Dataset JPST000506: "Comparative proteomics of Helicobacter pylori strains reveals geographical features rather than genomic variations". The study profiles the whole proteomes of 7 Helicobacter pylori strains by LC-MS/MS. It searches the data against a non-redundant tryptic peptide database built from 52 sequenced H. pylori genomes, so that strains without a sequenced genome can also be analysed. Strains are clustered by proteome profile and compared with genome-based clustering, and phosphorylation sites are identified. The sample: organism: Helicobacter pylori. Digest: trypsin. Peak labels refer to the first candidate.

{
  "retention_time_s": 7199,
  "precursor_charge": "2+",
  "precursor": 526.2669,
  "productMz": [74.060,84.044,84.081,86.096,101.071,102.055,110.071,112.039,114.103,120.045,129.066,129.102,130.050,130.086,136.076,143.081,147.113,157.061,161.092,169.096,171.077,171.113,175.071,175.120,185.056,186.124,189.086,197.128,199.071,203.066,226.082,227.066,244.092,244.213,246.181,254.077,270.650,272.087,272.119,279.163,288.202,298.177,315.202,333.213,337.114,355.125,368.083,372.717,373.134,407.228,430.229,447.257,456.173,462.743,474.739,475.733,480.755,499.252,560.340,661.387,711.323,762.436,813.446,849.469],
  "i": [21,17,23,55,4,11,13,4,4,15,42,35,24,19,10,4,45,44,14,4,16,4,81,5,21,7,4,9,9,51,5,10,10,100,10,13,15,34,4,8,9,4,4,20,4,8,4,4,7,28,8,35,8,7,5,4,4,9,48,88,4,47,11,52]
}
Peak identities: y6 661.387, a2 175.071, Imm-L/I 86.096, y8 849.469, b2 203.066, y5 560.340, y7 762.436, y1 147.113, y1-H2O 129.102, y4 447.257, b3-H2O 272.087, Imm-K-NH3 84.081, b2-H2O 185.056, Imm-T 74.060, y3 333.213, y1-NH3 130.086, internal-ST-H2O 171.077, internal-ST-CO 161.092, y2 246.181, y4-NH3 430.229, b4-H2O 373.134, internal-ST 189.086, y7-H2O^2 372.717, y3-H2O 315.202
ID: DSSTTLNSVK
P(correct): 99%
PTMs: none; Elemental formula: C42H74N12O19; Calculated monoisotopic mass: 1050.5193 Da; Mass error: -0.1 ppm; Bonds covered: 8 of 9; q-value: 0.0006; Measured neutral mass: 1050.519 Da